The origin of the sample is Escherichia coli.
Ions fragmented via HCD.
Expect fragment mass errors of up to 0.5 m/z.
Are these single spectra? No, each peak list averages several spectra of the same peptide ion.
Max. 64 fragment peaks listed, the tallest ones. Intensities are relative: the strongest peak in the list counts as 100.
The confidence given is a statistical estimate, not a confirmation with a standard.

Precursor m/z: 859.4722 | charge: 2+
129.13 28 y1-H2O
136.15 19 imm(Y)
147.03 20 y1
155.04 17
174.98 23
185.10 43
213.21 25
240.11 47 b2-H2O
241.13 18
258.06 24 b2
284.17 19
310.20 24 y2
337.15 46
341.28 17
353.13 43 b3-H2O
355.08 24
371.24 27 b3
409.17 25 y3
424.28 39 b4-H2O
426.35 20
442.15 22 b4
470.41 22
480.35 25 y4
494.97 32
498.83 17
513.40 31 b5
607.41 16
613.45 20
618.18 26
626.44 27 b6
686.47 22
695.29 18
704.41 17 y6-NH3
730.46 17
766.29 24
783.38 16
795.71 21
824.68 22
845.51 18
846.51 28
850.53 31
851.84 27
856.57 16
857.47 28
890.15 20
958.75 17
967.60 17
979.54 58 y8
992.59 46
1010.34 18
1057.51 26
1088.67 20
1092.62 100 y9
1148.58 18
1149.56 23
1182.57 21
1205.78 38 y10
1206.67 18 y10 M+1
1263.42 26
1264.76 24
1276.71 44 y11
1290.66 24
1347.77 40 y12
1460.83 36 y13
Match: EQLAAIIEEQLAVYK
Assignment confidence: 99%
Other possibilities: none in contention
Modified residues: none
Calculated monoisotopic mass: 1716.9298 Da
Protein match: Chromosome partition protein MukF (mukF, P60293)
Species: Escherichia coli
Residues the ladder does not order: E1-Q2, E8-L11